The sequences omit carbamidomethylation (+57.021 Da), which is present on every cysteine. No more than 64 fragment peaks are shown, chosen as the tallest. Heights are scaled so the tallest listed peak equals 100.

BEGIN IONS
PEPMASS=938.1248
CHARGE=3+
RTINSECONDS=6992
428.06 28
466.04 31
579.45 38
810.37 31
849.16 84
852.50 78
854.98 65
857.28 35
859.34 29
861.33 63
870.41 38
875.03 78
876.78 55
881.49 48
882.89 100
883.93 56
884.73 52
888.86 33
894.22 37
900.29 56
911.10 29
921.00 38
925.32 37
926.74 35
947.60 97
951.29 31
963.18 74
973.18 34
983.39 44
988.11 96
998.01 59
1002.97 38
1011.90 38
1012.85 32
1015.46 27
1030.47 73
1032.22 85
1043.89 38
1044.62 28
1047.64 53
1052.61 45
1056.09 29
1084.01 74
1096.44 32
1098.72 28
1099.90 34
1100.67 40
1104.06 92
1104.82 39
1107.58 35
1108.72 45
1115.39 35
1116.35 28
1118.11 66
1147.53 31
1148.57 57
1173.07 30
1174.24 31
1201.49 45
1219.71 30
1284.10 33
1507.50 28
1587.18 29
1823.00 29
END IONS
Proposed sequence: not identified

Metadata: Proteolysis was carried out with trypsin. Tandem mass spectra were obtained by CID. The fragment scans are low resolution (about ±0.5 m/z).